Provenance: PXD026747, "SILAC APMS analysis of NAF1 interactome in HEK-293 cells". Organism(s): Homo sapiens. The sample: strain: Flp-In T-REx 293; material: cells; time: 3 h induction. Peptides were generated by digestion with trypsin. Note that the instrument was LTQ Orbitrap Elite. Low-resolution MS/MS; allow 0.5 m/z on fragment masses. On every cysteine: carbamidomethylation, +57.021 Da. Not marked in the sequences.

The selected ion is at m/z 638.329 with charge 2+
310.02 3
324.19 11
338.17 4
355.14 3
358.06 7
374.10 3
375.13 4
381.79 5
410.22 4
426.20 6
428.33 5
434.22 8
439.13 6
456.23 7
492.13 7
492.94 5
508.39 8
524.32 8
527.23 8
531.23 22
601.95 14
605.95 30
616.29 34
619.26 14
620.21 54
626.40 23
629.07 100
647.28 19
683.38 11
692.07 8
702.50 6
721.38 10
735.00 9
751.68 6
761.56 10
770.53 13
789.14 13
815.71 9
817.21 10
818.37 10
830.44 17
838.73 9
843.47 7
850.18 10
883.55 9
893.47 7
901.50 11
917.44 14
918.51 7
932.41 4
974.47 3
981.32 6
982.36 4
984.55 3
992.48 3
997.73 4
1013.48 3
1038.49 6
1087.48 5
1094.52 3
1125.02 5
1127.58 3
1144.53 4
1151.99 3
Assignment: STGEAFVQFASK[+4.0251]
Est. probability: 99%
Molecular formula: C57H82[2H]4N14O19; Theoretical neutral mass: 1274.6445 Da; Cleavages seen: 6 of 11; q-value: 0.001; From protein: Heterogeneous nuclear ribonucleoprotein H3 (HNRNPH3, P31942); Protein positions: 56-67; Precursor neutral mass: 1274.643 Da
Marked peaks: 375.13: b4 | 428.33: b5-H2O | 456.23: y4 | 629.07: parent-H2O++ | 683.38: y6 | 830.44: y7 | 883.55: y8-H2O | 901.50: y8 | 1013.48: y9-NH3 | 1038.49: b10 | 1087.48: y10